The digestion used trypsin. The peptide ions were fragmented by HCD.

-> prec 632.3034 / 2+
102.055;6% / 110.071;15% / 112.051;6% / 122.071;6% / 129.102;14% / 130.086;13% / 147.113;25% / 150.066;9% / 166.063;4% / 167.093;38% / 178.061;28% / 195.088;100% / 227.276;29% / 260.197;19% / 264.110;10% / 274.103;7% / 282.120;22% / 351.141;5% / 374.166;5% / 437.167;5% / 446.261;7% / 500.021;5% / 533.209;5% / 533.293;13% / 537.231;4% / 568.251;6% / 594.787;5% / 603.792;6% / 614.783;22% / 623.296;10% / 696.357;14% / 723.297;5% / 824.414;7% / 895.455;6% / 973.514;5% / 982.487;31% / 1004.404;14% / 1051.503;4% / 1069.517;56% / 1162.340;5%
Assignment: GHSSAQYSGEIK, near certain, 99%
Mods: none
Precursor mass error: +2.5 ppm
Explained intensity: 78%
Measured neutral mass: 1262.592 Da
Residues whose order the peaks leave open: G9-E10
Annotated peaks: 147.113 -> y(1); 260.197 -> y(2); 446.261 -> y(4); 533.293 -> y(5); 696.357 -> y(6); 824.414 -> y(7); 895.455 -> y(8); 982.487 -> y(9); 1069.517 -> y(10); 603.792 -> y(11) 2+; 195.088 -> b(2); 282.120 -> b(3); 568.251 -> b(6); 1004.404 -> b(10); 129.102 -> y(1)-H2O; 130.086 -> y(1)-NH3; 1051.503 -> y(10)-H2O; 594.787 -> y(11)-H2O 2+; 264.110 -> b(3)-H2O; 351.141 -> b(4)-H2O; 167.093 -> a(2); 623.296 -> precursor-H2O 2+; 274.103 -> int(SGE); 374.166 -> int(SSAQ); 437.167 -> int(YSGE); 102.055 -> immonium E; 110.071 -> immonium H